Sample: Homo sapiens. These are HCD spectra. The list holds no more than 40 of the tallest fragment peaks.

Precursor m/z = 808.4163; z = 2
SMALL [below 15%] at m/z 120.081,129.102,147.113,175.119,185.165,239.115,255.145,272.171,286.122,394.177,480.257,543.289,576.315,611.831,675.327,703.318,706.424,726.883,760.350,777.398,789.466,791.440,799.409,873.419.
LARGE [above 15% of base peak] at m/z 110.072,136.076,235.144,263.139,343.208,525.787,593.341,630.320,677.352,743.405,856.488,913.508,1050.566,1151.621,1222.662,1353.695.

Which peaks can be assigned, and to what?
913.51 → y9
1050.57 → y10
743.41 → y7
263.14 → b2
235.14 → a2
677.35 → y13²⁺
1151.62 → y11
525.79 → y10²⁺
343.21 → y3
630.32 → y6
136.08 → immonium Y
110.07 → immonium H
856.49 → y8
1353.70 → y13
1222.66 → y12
394.18 → b3
799.41 → p-H2O²⁺
576.32 → y11²⁺
175.12 → y1
272.17 → y2
703.32 → b6
611.83 → y12²⁺
255.15 → y2-NH3
726.88 → y14²⁺
760.35 → b7
239.12 → int(TH)
675.33 → a6
543.29 → y5

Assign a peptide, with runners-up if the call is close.
YVMATHGILSAEAPR
Est. probability: 0.99
Close rivals: none

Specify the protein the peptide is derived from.
Phosphoribosyl pyrophosphate synthase-associated protein 1 (PRPSAP1, Q14558), residues 281 to 295.

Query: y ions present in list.
y1, y2, y3, y5, y6, y7, y8, y9, y10, y11, y12, y13 and y14.